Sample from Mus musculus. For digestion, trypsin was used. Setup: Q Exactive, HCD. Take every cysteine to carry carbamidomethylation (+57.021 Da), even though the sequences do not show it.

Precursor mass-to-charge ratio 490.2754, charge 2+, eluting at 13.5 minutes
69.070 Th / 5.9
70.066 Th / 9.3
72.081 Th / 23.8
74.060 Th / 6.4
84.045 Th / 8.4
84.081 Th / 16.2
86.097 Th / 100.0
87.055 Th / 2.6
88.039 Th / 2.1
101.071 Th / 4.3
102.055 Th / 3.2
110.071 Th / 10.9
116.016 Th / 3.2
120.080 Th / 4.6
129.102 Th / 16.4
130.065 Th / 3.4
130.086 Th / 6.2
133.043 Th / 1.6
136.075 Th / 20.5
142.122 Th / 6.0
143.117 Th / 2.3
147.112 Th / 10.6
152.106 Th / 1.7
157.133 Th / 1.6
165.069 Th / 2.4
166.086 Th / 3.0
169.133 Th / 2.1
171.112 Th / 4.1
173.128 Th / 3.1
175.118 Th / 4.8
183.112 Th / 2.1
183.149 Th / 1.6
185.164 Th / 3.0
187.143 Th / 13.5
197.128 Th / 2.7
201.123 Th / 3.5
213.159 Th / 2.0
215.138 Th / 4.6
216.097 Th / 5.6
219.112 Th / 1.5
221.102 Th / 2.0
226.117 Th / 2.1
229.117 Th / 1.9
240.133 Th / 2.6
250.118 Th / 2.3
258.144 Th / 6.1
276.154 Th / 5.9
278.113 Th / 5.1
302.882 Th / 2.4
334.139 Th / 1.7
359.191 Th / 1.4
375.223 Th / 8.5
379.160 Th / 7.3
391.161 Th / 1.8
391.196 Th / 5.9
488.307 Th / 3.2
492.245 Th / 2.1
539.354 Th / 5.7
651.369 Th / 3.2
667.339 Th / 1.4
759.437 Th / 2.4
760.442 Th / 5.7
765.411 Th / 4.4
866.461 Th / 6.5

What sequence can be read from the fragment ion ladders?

The neutral mass of the precursor (m/z 490.2754, 2+) is 978.536 Da.

The y ladder begins at 19.018 (water plus a proton) and is read from the C-terminus:
y1 147.112: +128.094 = K
y2 276.154: +129.042 = E
y3 375.223: +99.069 = V
y4 488.307: +113.084 = L/I
y5 651.369: +163.062 = Y
y6 765.411: +114.042 = N
y7 866.461: +101.050 = T
Whole peptide (MH+) minus the last y ion: 113.08 = L/I

Series: b; read from: N-terminus; start: a proton (1.007):
b2 215.138: +214.131 = possibly L/I + T (order not shown)
b4 492.245: +277.107 = possibly N + Y (order not shown)

Result: ITNYIVEK, 978.539 Da (calculated). The masses do not tell L from I, so that choice is not read from the ladders.

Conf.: 98%
Fragment ions: 147.112 is y1, 276.154 is y2, 375.223 is y3, 488.307 is y4, 651.369 is y5, 765.411 is y6, 866.461 is y7, 215.138 is b2, 492.245 is b4, 129.102 is y1-18, 130.086 is y1-17, 258.144 is y2-18, 197.128 is b2-18, 187.143 is a2, 185.164 is int IV-28, 201.123 is int VE-28, 213.159 is int IV, 216.097 is int TN, 229.117 is int VE, 250.118 is int NY-28, 278.113 is int NY, 379.160 is int TNY, 391.196 is int NYI, 72.081 is imm V, 74.060 is imm T, 84.045 is imm E-18, 84.081 is imm K-17, 86.097 is imm L/I, 87.055 is imm N, 102.055 is imm E, 136.075 is imm Y